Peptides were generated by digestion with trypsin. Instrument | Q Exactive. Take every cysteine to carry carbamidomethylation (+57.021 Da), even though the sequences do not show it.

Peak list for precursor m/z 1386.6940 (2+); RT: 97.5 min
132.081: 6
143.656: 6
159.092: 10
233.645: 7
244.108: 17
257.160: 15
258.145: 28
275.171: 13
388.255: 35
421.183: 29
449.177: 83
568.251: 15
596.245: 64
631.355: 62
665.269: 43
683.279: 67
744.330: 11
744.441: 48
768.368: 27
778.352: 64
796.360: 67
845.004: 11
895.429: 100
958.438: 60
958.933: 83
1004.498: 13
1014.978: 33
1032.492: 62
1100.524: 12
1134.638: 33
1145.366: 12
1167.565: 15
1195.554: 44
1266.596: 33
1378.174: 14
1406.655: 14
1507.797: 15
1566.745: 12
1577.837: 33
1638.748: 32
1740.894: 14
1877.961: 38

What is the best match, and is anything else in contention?
[Gln->pyro-Glu]-QEAHFSLVHYAGTVDYNILGWLQK
Estimated probability: 0.99
Other contenders: none

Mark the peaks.
159.092 -> imm. W | 244.108 -> int GW | 257.160 -> y2-H2O | 258.145 -> y2-NH3 | 275.171 -> y2 | 388.255 -> y3 | 421.183 -> a4 | 449.177 -> b4 | 568.251 -> a5 | 596.245 -> b5 | 631.355 -> y5 | 665.269 -> b6-H2O | 683.279 -> b6 | 744.441 -> y6 | 768.368 -> a7 | 778.352 -> b7-H2O | 796.360 -> b7 | 895.429 -> b8 | 958.438 -> b17 2+ | 958.933 -> b17 2+ isotope | 1004.498 -> a9 | 1014.978 -> b18 2+ | 1032.492 -> b9 | 1134.638 -> y9 | 1167.565 -> a10 | 1195.554 -> b10 | 1266.596 -> b11 | 1378.174 -> parent-NH3 2+ | 1406.655 -> b13-H2O | 1577.837 -> y14 | 1638.748 -> b15 | 1740.894 -> y15 | 1877.961 -> y16

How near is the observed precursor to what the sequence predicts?
m/z (calc) = 1386.6927; error = +1.0 ppm.

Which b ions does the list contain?
b4, b5, b6, b7, b8, b9, b10, b11, b15, b17 and b18.

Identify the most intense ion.
It is b8 at m/z 895.429: the first 8 residues (QEAHFSLV), charge 1+.

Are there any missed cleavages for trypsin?
None.